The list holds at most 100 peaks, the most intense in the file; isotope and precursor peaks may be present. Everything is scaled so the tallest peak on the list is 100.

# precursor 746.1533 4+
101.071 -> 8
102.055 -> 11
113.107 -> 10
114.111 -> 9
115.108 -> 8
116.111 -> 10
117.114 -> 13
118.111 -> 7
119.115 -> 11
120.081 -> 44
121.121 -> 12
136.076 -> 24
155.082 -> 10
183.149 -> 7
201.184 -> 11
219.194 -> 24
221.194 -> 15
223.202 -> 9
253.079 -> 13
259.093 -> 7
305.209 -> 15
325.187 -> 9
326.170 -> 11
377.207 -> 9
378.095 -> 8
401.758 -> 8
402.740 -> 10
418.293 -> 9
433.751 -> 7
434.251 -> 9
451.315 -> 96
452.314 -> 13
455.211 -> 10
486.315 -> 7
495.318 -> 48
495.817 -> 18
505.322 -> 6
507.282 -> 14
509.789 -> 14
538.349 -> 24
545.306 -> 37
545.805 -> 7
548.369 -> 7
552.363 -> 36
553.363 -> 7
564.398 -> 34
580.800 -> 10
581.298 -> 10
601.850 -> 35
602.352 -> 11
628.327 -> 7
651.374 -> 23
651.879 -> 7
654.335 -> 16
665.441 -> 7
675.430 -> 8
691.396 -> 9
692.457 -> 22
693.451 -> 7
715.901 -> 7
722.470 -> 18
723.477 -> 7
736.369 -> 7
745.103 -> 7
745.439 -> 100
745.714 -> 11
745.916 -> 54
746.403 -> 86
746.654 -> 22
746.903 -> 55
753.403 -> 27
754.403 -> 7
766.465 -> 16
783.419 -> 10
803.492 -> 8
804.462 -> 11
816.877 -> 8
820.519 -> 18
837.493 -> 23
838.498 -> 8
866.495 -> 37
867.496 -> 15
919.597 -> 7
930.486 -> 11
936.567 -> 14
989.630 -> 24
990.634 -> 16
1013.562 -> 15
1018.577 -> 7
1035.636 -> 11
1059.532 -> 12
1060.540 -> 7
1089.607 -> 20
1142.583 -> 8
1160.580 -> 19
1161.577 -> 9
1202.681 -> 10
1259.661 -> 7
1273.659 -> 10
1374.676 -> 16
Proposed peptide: [iTRAQ8plex]-GYEVLFM[Oxidation]VDPIDEYAVQQLK[iTRAQ8plex] (99%)
Modifications: an iTRAQ 8-plex tag on the N-terminus, oxidation on M7 and an iTRAQ 8-plex tag on K20
Elemental formula: C123[13C]14H213N29[15N]2O40S
Mass error: +4.1 ppm
From protein: Heat shock protein 90 (Q5DK78)
Location: 469-488
Measured neutral mass: 2980.584 Da
Order taken from the database: G1-E3, P10-A15
Assigned peaks: 101.071 immonium Q, 102.055 immonium E, 113.107 reporter ion, 114.111 reporter ion, 115.108 reporter ion, 116.111 reporter ion, 117.114 reporter ion, 118.111 reporter ion, 119.115 reporter ion, 121.121 reporter ion, 136.076 immonium Y, 305.209 intact tag, 326.170 internal-DPI, 451.315 y1, 452.314 y1 isotope, 455.211 internal-PIDE, 507.282 b2-H2O, 564.398 y2, 654.335 b3, 675.430 y3-NH3, 692.457 y3, 753.403 b4, 754.403 b4 isotope, 803.492 y4-NH3, 804.462 y11++, 820.519 y4, 838.498 a5, 866.495 b5, 867.496 b5 isotope, 919.597 y5, 1013.562 b6, 1142.583 b7-H2O, 1160.580 b7, 1161.577 b7 isotope, 1259.661 b8, 1374.676 b9

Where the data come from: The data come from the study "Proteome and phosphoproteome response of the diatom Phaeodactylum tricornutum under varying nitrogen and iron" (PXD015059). Sample organism: Phaeodactylum tricornutum. Sample conditions: material: cells. Peptides were produced with trypsin as the protease. For these measurements the instrument was LTQ Orbitrap Velos.